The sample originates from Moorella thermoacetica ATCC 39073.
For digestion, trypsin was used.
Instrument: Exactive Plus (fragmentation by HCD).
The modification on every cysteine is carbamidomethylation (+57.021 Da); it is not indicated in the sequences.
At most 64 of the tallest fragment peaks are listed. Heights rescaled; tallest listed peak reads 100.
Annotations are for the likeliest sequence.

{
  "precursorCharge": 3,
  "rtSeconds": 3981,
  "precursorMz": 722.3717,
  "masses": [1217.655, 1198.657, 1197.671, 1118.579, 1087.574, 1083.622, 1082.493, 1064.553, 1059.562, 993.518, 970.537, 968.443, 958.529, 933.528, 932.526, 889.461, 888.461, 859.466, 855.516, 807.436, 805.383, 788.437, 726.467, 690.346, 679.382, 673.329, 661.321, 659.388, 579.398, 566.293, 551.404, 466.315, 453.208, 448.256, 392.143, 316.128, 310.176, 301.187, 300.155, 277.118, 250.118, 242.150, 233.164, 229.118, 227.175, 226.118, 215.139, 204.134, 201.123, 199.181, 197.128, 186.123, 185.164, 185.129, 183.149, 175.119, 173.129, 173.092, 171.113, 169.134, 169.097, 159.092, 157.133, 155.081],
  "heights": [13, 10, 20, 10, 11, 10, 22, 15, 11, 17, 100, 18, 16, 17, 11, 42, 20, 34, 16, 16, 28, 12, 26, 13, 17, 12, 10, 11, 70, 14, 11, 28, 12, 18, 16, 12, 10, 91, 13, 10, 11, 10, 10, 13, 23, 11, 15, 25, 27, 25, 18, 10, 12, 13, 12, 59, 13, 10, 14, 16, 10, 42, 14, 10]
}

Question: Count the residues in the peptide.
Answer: The peptide has 18 residues.

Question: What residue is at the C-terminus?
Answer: K, lysine.

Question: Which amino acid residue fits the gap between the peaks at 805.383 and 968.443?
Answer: The difference is 163.060, which corresponds to tyrosine (Y), residue mass 163.063.

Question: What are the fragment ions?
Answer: 204.134 [y2 +GK], 301.187 [y3 +P], 448.256 [y4 +F], 805.383 [y7 +DQN], 968.443 [y8 +Y], 1082.493 [y9 +N], 466.315 [b4], 579.398 [b5 +L], 726.467 [b6 +F], 855.516 [b7 +E], 970.537 [b8 +D], 1083.622 [b9 +I], 1197.671 [b10 +N], 186.123 [y2-H2O], 673.329 [y6-NH3], 175.119 [b3-H2O 2+], 551.404 [a5], 155.081 [int. PG], 169.134 [int. PV-CO], 197.128 [int. PV], 201.123 [int. DI-CO], 229.118 [int. DI], 277.118 [int. FE], 392.143 [int. FED]

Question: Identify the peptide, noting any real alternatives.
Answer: RLPVLFEDINYDQNFPGK
Estimated probability: 0.99
Other contenders: -

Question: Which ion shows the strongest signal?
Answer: The peak at m/z 970.537 is b8: the first 8 residues (RLPVLFED), charge 1+.